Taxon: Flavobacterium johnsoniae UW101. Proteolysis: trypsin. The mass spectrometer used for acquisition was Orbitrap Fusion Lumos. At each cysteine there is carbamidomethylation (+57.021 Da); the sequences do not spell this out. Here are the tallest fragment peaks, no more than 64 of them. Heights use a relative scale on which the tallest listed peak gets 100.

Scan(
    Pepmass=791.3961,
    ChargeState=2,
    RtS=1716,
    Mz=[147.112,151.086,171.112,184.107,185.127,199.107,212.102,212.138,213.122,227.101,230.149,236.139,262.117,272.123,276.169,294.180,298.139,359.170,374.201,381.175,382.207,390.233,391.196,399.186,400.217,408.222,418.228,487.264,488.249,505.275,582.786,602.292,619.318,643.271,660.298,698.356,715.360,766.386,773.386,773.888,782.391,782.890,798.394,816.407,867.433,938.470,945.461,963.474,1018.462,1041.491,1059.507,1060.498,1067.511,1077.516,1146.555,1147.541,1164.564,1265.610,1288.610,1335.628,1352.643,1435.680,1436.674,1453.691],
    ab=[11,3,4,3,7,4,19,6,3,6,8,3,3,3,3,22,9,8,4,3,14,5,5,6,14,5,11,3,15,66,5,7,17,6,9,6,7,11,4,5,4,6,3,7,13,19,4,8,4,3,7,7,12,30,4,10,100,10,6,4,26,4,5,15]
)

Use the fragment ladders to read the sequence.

For the precursor at m/z 791.3961 in charge state 2+, the neutral mass is 1580.778 Da.

y series, reading in from the C-terminus, initial value water plus a proton (19.018):
y1 147.112: +128.094 = K
y2 294.180: +147.068 = F
y3 408.222: +114.042 = N
y4 505.275: +97.053 = P
y5 619.318: +114.043 = N
y6 766.386: +147.068 = F
y7 867.433: +101.047 = T
y8 938.470: +71.037 = A
y9 1067.511: +129.041 = E
y10 1164.564: +97.053 = P
y11 1265.610: +101.046 = T
y12 1352.643: +87.033 = S
y13 1453.691: +101.048 = T
MH+ minus the last y ion: 128.09 = K

Reading the b ions from the N-terminus, with a proton (1.007) as the start:
b2 230.149: +229.142 = tentatively K + T, order unknown
b4 418.228: +188.079 = tentatively G + M, or S + T, order unknown
b(n) 715.360: +297.132 = residues left unassigned
b(n) 816.407: +101.047 = T
b(n) 963.474: +147.067 = F
b(n) 1077.516: +114.042 = N
b(n) 1288.610: +211.094 = tentatively N + P, order unknown
b(n) 1435.680: +147.070 = F
MH+ minus water minus the last b ion: 128.09 = K

For the matched peptide, KTSTPEATFNPNFK, the calculated mass is 1580.783 Da.

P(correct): 0.99
Identified fragments: y1 147.112 | internal TP-CO 171.112 | internal NP-CO 184.107 | internal TP 199.107 | internal NP 212.102 | b2-H2O 212.138 | b2-NH3 213.122 | internal PE 227.101 | b2 230.149 | internal FN 262.117 | y2-H2O 276.169 | y2 294.180 | internal PEA 298.139 | internal FNP 359.170 | a4 390.233 | y3-NH3 391.196 | internal TPEA 399.186 | b4-H2O 400.217 | y3 408.222 | b4 418.228 | y4-H2O 487.264 | y4-NH3 488.249 | y4 505.275 | y10 2+ 582.786 | y5-NH3 602.292 | y5 619.318 | internal PEATFN 660.298 | b7 715.360 | y6 766.386 | precursor-H2O 2+ 782.391 | precursor-NH3 2+ 782.890 | b8-H2O 798.394 | b8 816.407 | y7 867.433 | y8 938.470 | b9-H2O 945.461 | b9 963.474 | b10-H2O 1059.507 | b10-NH3 1060.498 | y9 1067.511 | b10 1077.516 | y10-H2O 1146.555 | y10-NH3 1147.541 | y10 1164.564 | y11 1265.610 | b12 1288.610 | y12-NH3 1335.628 | y12 1352.643 | b13 1435.680 | y13-NH3 1436.674 | y13 1453.691